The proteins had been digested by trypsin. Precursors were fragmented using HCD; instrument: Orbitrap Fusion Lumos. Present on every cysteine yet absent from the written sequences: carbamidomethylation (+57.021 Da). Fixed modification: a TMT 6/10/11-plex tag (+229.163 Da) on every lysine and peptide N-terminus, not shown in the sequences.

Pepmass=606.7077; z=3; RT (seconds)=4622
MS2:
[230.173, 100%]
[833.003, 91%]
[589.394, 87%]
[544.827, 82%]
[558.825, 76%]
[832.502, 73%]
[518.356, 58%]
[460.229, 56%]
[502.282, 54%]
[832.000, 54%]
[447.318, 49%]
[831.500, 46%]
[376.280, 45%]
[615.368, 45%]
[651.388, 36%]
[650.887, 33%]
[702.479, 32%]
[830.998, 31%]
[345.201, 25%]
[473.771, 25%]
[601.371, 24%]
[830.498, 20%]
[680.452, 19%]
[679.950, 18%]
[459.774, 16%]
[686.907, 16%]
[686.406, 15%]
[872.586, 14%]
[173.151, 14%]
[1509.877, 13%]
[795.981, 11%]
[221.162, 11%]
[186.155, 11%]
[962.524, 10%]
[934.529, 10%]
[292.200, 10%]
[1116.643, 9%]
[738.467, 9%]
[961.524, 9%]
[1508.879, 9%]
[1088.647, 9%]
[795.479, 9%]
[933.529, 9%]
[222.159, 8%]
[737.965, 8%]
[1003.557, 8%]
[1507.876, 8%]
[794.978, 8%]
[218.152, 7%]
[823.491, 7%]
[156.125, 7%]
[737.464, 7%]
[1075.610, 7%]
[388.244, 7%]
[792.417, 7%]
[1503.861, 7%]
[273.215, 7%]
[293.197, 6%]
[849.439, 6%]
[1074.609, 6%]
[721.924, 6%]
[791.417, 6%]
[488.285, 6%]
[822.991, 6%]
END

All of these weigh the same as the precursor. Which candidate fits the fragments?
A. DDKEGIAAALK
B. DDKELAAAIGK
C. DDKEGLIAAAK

Choice C (DDKEGLIAAAK).

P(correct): 99%
Assigned peaks:
| m/z | ion |
|---|---|
| 230.173 | tag ion |
| 345.201 | b1 |
| 376.280 | y1 |
| 447.318 | y2 |
| 460.229 | b2 |
| 473.771 | b4^2 |
| 502.282 | b5^2 |
| 518.356 | y3 |
| 558.825 | b6^2 |
| 589.394 | y4 |
| 615.368 | b7^2 |
| 650.887 | b8^2 |
| 651.388 | b8^2 isotope |
| 679.950 | y9^2 |
| 680.452 | y9^2 isotope |
| 686.406 | b9^2 |
| 686.907 | b9^2 isotope |
| 702.479 | y5 |
| 721.924 | b10^2 |
| 737.464 | y10^2 |
| 737.965 | y10^2 isotope |
| 738.467 | y10^2 2nd isotope |
| 872.586 | y7 |
| 1003.557 | b5 |
| 1088.647 | a6 |
| 1116.643 | b6 |